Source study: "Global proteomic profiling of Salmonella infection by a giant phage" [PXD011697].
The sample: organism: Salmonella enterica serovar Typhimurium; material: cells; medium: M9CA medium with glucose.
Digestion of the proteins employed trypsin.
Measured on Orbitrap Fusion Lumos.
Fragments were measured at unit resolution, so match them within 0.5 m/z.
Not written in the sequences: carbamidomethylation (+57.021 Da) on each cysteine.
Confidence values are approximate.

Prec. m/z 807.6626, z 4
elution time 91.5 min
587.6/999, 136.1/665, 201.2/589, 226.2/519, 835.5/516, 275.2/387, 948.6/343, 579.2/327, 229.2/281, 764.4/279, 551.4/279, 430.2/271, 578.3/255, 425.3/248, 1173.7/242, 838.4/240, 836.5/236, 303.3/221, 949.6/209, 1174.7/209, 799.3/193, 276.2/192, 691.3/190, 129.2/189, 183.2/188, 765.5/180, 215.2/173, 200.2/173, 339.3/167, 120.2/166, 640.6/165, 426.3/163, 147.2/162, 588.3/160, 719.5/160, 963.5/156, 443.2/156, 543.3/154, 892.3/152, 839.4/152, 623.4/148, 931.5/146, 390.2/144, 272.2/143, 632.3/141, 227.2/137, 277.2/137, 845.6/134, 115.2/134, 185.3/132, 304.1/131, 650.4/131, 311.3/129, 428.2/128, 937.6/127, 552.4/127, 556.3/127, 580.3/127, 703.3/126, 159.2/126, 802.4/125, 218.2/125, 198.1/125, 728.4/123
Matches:
1. EVVDYLTAVAQM[Oxidation]KPDSGAYPQLANVSFVAK, probability 0.90
PTMs: oxidation on M12
Monoisotopic mass: 3226.6220 Da
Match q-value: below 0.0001
Order not fixed by the main ion series: E1-V2, V3-D4, Y5-L6, T7-Y19, P20-Q21, S26-F27
Peak assignments:
- 120.2: imm(F)
- 136.1: imm(Y)
- 147.2: y1
- 159.2: y3^2+
- 201.2: a2
- 218.2: y2
- 229.2: b2
- 425.3: b4-18
- 443.2: b4
- 551.4: y5
- 552.4: y5 isotope
- 587.6: y11^2+
- 650.4: y6
- 719.5: b6
- 764.4: y7
- 802.4: b7-18
- 835.5: y8
- 836.5: y8 isotope
- 937.6: b18-18^2+ or y18-18^2+
- 948.6: y9
- 949.6: y9 isotope
- 1173.7: y11
- 1174.7: y11 isotope